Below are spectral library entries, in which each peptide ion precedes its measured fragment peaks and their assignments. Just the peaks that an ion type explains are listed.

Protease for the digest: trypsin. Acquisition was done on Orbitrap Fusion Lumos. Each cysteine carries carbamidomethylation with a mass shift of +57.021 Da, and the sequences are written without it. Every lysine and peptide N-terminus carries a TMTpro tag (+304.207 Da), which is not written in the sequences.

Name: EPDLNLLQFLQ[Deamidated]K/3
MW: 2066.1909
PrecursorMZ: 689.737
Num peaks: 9
434.26 35 b1
451.32 97 y1
580.36 34 y2
646.34 41 b3
693.45 34 y3
759.42 36 b4
840.51 37 y4
873.47 100 b5
986.55 51 b6
Confidence: very high, 99%

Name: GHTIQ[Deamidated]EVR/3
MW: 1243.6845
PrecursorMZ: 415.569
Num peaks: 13
110.07 76 imm H
250.15 55 b2 2+
274.19 59 y2
291.67 48 b3-H2O 2+
300.67 29 b3 2+
305.22 20 intact tag
362.24 100 b1
403.23 22 y3
409.57 43 parent-H2O 3+
499.30 20 b2
532.27 94 y4
645.36 44 y5
746.41 34 y6
Confidence: very high, 99%

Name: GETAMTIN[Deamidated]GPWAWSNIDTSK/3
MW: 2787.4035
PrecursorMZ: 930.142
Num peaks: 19
159.09 23 imm W
305.21 23 intact tag
315.17 12 SNI internal
355.18 14 PWA internal
451.32 100 y1
538.35 45 y2
592.33 17 b3
639.40 43 y3
663.37 27 b4
754.42 61 y4
794.40 45 b5
895.45 52 b6
981.55 24 y6
1008.54 32 b7
1068.59 18 y7
1123.57 44 b8
1180.58 67 b9
1254.67 19 y8
1534.76 15 b12
Confidence: very high, 99%

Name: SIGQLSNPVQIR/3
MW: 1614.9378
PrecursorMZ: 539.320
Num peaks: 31
175.12 10 y1
197.13 7 PV internal
202.08 3 SN internal
288.20 8 y2
306.69 18 y5 2+
311.17 4 NPV internal
325.19 12 PVQ internal
392.25 33 b1
399.23 5 y3-NH3
416.26 22 y3
477.33 8 a2
487.32 7 b2-H2O
505.33 42 b2
515.33 13 y4
562.35 48 b3
595.35 7 y5-NH3
612.38 100 y5
662.41 23 a4
672.40 2 b4-H2O
690.41 99 b4
709.40 4 y6-NH3
726.42 34 y6
786.47 2 b5-NH3
796.43 5 y7-NH3
803.49 7 b5
813.46 53 y7
872.52 5 b6-H2O
890.53 3 b6
908.53 1 y8-H2O
926.54 11 y8
986.56 2 b7-H2O
Confidence: very high, 99%